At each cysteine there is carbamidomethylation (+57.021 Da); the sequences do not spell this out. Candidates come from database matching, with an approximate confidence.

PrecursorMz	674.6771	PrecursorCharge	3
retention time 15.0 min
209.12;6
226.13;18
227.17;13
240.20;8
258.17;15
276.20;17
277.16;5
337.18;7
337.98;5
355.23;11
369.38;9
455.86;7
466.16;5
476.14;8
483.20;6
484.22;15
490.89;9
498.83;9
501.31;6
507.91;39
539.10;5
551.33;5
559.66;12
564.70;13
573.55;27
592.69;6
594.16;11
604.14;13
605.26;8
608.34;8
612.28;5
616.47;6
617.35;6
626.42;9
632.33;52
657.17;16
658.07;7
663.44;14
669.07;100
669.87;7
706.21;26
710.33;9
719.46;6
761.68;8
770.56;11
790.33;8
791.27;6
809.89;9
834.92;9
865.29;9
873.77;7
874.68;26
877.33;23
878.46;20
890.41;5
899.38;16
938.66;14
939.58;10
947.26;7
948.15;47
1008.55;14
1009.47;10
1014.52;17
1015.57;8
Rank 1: KPEKEPEAVHSADKAEEK
Confidence: 0.99
Other possibilities: none close
PTMs: none
Calculated mass: 2021.0065 Da
Intensity explained: 56%
Bonds covered: 13 of 17
Taxon: Bacillus subtilis
Measured neutral mass: 2021.009 Da
Stretches of unproven order: P6-V9, E17-K18
Assigned peaks: 276.20 = y2; 476.14 = y4; 719.46 = y6; 790.33 = y7; 877.33 = y8; 1014.52 = y9; 507.91 = y9²⁺; 706.21 = y13²⁺; 770.56 = y14²⁺; 899.38 = y16²⁺; 632.33 = y17³⁺; 226.13 = b2; 355.23 = b3; 483.20 = b4; 612.28 = b5; 1008.55 = b9; 573.55 = b10²⁺; 710.33 = b13²⁺; 809.89 = b15²⁺; 258.17 = y2-H2O; 498.83 = y9-H2O²⁺; 209.12 = b2-NH3; 337.18 = b3-H2O; 938.66 = b17²⁺ or y17-H2O²⁺; 669.07 = prec-H2O³⁺; 1009.47 = b9 iso1; 1015.57 = y9 iso1

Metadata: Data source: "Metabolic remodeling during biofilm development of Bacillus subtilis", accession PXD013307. Taxonomy: Bacillus subtilis subsp. subtilis NCIB 3610 = ATCC 6051 = DSM 10. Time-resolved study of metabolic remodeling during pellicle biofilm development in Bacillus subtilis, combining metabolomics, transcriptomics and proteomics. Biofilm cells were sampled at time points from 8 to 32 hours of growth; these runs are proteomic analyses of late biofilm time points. The sample: strain: NCIB 3610; material: pellicle biofilm cells; time: 32 h. Protein cleavage by trypsin. These are HCD spectra. Fragment masses are of low resolution, good to about 0.5 m/z.